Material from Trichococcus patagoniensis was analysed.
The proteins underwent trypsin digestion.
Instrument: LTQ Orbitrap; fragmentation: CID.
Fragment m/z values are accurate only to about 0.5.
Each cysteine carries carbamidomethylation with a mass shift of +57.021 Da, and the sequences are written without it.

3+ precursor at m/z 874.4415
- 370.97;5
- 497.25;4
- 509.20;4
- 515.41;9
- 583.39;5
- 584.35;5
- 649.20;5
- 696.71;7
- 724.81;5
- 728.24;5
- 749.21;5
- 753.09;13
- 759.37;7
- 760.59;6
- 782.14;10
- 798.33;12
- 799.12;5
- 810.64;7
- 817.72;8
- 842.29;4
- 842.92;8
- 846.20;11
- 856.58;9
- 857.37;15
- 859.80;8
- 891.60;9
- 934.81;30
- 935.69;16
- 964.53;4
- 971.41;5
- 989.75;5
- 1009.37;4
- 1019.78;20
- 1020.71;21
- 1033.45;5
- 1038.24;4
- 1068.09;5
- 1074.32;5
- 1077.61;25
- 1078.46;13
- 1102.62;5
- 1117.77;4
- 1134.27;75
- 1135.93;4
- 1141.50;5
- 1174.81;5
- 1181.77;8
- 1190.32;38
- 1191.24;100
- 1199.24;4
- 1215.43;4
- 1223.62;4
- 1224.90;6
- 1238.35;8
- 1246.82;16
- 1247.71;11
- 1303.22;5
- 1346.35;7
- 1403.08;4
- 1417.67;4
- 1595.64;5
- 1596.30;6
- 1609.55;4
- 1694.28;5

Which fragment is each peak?
- 759.37: y6
- 1102.62: y9
- 724.81: y12²⁺
- 1595.64: y13
- 798.33: y13²⁺
- 891.60: y14²⁺
- 934.81: y15²⁺
- 1019.78: y17²⁺
- 1077.61: y18²⁺
- 1134.27: y19²⁺
- 1190.32: y20²⁺
- 1246.82: y21²⁺
- 583.39: b5
- 1117.77: b19²⁺
- 1174.81: b20²⁺
- 856.58: y7-H2O
- 857.37: y7-NH3
- 971.41: y8-H2O

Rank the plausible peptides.
KIIIDGISWFGCEIDDEKNNVR
ID confidence: confident, 99%
Lower-ranked matches: none close

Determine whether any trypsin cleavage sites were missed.
Number missed: 2, directly after K1 and K18.

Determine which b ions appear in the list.
b5, b19 and b20.

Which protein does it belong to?
Acetate kinase (ackA, A0A2T5IR71), residues 341 to 362.